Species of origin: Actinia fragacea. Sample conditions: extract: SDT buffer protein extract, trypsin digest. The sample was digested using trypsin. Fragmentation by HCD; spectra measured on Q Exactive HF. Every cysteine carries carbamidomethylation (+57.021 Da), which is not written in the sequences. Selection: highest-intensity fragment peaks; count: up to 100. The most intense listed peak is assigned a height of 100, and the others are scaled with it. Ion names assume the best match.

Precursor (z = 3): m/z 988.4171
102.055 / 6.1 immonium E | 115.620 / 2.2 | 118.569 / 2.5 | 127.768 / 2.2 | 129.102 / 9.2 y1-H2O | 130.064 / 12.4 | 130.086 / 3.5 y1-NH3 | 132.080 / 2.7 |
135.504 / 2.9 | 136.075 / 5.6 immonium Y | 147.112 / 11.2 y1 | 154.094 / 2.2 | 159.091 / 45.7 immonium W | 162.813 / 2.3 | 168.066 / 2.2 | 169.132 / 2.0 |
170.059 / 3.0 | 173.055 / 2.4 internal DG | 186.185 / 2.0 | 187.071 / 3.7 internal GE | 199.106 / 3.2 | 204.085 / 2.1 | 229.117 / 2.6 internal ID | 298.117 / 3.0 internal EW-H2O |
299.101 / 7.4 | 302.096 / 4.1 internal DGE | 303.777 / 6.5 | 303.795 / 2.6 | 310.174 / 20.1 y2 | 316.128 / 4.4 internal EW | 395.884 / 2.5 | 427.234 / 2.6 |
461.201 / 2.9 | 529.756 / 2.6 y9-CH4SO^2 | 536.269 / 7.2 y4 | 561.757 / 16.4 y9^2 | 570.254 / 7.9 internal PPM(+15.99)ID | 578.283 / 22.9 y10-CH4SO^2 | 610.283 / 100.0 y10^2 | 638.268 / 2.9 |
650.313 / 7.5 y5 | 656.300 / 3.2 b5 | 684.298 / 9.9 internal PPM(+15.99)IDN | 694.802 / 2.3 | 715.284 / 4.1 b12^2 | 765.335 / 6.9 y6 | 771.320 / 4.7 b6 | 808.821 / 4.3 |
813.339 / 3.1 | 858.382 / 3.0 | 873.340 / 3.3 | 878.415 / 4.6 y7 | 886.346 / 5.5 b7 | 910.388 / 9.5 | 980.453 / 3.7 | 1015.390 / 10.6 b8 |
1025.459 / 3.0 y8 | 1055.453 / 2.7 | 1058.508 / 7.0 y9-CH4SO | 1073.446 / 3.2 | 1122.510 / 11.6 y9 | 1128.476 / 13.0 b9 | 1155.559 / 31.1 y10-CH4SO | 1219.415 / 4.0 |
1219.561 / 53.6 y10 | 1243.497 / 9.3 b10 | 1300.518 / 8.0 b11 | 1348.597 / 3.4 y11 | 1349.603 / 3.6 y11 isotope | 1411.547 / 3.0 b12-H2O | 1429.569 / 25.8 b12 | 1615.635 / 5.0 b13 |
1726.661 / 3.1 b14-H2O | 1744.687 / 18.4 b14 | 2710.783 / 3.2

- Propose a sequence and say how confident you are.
  KPEDWDDEIDGEWEPPM(+15.99)IDNPEYK (prob. 99%)

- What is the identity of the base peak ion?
  The m/z 610.283 peak is y10^2, meaning the last 10 residues (PPMIDNPEYK), charge 2+.

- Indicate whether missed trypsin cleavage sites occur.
  No site was missed.

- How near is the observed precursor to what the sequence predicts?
  The error is -6.6 ppm relative to the theoretical m/z of 988.4236.